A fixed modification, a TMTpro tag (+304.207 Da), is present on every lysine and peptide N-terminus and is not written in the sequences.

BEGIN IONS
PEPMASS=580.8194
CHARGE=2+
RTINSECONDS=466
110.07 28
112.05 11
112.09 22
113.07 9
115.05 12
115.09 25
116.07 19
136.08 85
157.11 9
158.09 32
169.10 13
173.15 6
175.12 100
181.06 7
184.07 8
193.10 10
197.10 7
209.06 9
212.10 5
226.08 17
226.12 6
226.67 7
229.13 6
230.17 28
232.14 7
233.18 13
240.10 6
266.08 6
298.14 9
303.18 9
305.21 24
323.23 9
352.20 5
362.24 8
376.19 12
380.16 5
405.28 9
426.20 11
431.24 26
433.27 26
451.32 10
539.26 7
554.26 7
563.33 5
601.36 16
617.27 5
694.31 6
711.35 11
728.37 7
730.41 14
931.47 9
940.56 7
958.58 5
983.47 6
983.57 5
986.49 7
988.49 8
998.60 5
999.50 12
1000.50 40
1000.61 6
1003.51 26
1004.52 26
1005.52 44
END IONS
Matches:
* GAPAEQQR 0.99
Formula: C42[13C]7H82N14[15N]2O16 | Theoretical neutral mass: 1159.6270 Da | Share of listed intensity explained: 36% | Backbone bonds with an ion: 6 of 7 | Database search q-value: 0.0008 | Order not fixed by the main ion series: P3-A4
Annotation: {"175.12": "y1", "303.18": "y2", "431.24": "y3", "728.37": "y6", "362.24": "b1", "433.27": "b2", "601.36": "b4", "730.41": "b5", "157.11": "y1-H2O", "158.09": "y1-NH3", "711.35": "y6-NH3", "405.28": "a2", "298.14": "internal-PAE", "426.20": "internal-PAEQ", "554.26": "internal-PAEQQ", "112.09": "Imm-R-NH3", "305.21": "intact tag"}

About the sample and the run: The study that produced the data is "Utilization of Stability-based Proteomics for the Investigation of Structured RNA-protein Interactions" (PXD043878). The material is from Homo sapiens. Recorded for this sample: strain: LNCaP; material: nuclear lysate. The peptides result from digestion with trypsin. Acquisition details: instrument Orbitrap Exploris 480, fragmentation HCD.